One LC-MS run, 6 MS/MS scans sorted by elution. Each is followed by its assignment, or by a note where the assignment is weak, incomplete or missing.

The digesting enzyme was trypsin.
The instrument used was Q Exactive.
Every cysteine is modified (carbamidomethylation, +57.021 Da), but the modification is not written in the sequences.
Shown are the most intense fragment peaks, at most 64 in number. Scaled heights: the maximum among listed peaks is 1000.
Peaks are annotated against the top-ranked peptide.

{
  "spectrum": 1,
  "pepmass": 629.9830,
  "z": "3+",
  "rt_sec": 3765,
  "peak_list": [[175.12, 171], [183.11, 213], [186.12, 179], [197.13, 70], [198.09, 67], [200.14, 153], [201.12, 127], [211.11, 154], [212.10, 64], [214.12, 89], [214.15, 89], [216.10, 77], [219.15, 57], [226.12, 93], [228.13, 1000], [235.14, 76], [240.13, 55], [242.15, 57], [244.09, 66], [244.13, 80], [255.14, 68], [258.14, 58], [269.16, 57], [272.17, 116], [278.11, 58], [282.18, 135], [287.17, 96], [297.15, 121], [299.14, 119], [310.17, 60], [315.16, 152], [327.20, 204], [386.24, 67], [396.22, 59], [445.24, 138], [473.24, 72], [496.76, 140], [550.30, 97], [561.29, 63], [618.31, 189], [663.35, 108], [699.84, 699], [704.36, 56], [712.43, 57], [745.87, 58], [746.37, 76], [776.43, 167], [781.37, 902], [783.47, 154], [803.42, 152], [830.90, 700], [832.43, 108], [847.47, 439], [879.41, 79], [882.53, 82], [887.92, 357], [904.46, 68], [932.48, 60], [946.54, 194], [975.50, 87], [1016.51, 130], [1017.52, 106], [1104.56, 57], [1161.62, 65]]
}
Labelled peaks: none
ID: none found

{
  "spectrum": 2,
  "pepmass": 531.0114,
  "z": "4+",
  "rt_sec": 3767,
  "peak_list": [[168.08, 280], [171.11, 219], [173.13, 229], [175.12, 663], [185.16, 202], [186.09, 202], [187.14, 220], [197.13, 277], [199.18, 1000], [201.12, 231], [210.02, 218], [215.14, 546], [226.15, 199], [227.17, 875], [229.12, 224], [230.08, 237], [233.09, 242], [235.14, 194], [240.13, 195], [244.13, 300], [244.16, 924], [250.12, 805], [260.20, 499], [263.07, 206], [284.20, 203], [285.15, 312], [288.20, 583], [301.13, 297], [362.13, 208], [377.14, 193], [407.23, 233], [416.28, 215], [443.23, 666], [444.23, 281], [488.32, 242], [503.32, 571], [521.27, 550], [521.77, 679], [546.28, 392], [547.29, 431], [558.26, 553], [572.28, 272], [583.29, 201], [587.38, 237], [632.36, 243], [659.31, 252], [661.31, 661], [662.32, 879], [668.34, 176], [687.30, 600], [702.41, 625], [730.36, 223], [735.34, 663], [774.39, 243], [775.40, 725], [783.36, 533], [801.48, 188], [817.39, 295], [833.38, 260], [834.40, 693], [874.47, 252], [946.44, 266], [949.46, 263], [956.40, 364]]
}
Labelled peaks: none
ID: unknown

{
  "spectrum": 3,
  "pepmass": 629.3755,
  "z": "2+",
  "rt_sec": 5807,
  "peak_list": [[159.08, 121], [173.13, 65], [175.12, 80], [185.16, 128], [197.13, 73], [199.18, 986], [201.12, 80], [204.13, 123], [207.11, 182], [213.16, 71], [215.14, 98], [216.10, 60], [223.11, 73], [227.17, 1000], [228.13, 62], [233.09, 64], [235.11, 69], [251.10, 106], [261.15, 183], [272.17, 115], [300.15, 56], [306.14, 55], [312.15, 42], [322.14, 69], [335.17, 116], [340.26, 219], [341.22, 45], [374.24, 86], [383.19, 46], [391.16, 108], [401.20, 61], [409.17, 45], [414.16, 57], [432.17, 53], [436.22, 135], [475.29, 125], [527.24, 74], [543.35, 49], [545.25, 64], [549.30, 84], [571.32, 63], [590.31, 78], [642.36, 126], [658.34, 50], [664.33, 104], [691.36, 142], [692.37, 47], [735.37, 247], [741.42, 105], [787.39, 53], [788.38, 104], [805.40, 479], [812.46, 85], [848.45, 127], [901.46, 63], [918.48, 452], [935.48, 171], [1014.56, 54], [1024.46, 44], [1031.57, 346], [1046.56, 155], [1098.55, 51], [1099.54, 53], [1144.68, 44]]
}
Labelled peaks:
175.12,y1 +R
805.40,y6
918.48,y7 +I
1031.57,y8 +L
227.17,b2 +LI
340.26,b3 +L
787.39,y6-H2O
788.38,y6-NH3
901.46,y7-NH3
199.18,a2
ID: LILIESRVHR + a sodium ion in place of a proton (+21.982 Da) (site open)
Match confidence: 80%

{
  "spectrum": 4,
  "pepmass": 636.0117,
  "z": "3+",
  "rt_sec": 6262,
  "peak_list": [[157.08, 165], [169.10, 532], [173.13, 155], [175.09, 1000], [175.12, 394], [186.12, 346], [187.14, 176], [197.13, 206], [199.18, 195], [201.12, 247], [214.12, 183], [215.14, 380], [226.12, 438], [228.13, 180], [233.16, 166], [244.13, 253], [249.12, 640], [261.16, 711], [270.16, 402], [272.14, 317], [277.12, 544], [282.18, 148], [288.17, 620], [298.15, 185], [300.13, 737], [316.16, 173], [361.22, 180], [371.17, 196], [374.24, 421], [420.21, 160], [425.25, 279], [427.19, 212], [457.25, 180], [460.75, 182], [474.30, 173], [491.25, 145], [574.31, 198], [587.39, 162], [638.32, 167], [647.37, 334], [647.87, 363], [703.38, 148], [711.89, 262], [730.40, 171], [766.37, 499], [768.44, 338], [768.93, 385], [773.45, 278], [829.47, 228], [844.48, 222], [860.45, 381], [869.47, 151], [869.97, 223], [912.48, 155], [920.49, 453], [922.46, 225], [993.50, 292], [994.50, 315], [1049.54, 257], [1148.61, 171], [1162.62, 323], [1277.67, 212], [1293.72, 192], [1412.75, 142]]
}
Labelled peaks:
261.16,y2 +NK
374.24,y3 +L
1293.72,y12
647.37,y12++
711.89,y13++ +E
768.44,y14++ +I
869.47,y15++ +W[Oxidation]
169.10,b2 +AP
371.17,b3 +W[Oxidation]
244.13,y2-NH3
703.38,y13-NH3++
860.45,y15-H2O++
647.87,y12++ isotope
869.97,y15++ isotope
ID: APW[Oxidation]IEPLRGPNGLDLNK
Match confidence: 40%

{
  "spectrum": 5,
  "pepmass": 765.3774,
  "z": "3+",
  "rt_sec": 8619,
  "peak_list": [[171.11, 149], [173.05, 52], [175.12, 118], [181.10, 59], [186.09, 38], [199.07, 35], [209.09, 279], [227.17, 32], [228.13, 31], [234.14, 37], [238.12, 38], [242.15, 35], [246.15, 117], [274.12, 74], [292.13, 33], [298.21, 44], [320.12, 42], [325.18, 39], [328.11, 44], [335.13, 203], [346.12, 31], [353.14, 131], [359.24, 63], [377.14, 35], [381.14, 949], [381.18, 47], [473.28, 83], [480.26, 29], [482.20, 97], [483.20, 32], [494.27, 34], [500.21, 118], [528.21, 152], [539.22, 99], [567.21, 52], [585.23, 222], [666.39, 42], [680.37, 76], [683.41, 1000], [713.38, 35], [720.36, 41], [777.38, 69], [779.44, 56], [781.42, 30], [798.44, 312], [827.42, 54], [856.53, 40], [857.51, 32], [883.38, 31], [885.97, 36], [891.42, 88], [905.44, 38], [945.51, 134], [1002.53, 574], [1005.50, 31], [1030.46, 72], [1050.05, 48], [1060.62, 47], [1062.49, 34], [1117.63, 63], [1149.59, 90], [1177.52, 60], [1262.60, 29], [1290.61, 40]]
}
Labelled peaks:
234.14,y2 +SK
381.18,y3 +M[Oxidation]
494.27,y4 +I
720.36,y6 +PE
777.38,y7 +G
891.42,y8 +N
1062.49,y19++
171.11,b2 +AV
242.15,b3 +A
883.38,b9
1030.46,b10 +F
1177.52,b11 +F
1290.61,b12 +L
713.38,y7-CH4SO
827.42,y8-CH4SO
1262.60,a12
ID: AVANETGAFFFLINGPEIM[Oxidation]SK, carrying a sodium ion in place of a proton (+21.982 Da) at an undetermined site
Match confidence: 40%

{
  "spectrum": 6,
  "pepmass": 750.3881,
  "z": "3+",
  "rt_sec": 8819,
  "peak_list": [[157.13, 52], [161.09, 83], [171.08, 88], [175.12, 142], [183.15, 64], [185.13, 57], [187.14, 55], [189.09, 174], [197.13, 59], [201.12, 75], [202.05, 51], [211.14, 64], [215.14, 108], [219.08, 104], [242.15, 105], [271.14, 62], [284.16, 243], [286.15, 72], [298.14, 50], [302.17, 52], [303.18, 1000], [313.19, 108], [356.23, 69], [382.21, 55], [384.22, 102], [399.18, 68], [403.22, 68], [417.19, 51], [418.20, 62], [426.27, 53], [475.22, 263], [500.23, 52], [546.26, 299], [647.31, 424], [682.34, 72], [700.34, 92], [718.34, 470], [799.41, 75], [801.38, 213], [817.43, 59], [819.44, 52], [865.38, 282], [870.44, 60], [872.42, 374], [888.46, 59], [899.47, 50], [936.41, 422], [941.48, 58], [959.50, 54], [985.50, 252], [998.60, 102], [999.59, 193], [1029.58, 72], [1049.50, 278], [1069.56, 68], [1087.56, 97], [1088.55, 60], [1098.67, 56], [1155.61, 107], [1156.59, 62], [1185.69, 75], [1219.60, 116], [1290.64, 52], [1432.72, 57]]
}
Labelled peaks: none
ID: unknown